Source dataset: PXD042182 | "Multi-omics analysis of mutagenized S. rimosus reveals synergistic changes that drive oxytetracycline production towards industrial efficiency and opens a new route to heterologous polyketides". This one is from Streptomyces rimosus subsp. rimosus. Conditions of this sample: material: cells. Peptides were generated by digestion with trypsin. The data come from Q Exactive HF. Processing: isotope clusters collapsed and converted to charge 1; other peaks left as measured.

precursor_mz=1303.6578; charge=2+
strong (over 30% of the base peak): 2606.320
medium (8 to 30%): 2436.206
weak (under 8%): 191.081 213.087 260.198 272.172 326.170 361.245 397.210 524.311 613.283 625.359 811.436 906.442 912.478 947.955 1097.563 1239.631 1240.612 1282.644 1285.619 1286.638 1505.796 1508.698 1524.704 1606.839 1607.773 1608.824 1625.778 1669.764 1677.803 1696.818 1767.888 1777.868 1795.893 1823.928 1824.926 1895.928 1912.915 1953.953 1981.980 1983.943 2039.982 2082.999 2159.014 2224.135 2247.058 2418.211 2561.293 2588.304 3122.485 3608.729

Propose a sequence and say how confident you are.
AVPDLATDTGRPSENATVWTYTLK, probability 0.95

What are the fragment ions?
2606.32 (p), 2436.21 (y22), 811.44 (y6), 2224.14 (y20), 1795.89 (b18), 625.36 (y5), 1981.98 (b19), 524.31 (y4), 361.25 (y3), 1097.56 (b11), 1767.89 (a18), 1824.93 (y16 iso1), 260.20 (y2), 2083.00 (b20), 1823.93 (y16), 326.17 (internal-PDL), 912.48 (y16^2), 613.28 (internal-PDLATD), 2039.98 (y18), 2418.21 (y22-H2O), 1777.87 (b18-H2O), 397.21 (internal-PDLA), 1696.82 (b17)